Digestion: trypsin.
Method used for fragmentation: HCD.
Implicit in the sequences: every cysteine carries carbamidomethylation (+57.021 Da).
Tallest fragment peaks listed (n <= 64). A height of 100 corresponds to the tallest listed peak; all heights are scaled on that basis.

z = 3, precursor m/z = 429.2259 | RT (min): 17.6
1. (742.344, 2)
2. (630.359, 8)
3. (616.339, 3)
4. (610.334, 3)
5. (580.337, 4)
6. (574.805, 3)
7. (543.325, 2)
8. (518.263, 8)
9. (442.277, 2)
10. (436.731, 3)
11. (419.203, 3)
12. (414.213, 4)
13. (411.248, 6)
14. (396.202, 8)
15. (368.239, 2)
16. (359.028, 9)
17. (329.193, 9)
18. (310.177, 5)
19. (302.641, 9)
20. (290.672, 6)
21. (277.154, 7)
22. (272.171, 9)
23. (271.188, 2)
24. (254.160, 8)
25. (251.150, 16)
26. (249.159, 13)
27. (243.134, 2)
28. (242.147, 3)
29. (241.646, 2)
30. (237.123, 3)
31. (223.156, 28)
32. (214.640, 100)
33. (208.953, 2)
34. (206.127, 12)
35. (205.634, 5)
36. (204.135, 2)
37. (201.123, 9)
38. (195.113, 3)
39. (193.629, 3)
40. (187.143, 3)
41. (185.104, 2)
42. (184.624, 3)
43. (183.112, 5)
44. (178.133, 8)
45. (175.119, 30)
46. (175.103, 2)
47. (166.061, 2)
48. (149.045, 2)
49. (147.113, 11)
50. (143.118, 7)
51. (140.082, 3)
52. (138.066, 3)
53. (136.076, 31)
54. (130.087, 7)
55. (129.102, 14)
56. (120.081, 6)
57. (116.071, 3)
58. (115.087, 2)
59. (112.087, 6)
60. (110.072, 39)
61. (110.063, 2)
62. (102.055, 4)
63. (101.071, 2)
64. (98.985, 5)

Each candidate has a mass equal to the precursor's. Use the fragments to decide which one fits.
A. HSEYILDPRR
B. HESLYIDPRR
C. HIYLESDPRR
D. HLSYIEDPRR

The peptide is HIYLESDPRR (C).

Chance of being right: 0.99
Labelled peaks: 214.640 is y3++; 110.072 is Imm-H; 136.076 is Imm-Y; 175.119 is y1; 223.156 is a2; 251.150 is b2; 249.159 is internal IY-CO; 206.127 is y3-NH3++; 518.263 is y8++; 396.202 is b3-H2O; 254.160 is internal PR; 277.154 is internal IY; 112.087 is Imm-R-NH3; 411.248 is y3-NH3; 102.055 is Imm-E; 414.213 is b3; 574.805 is y9++; 436.731 is y7++; 243.134 is internal LE; 742.344 is y6-NH3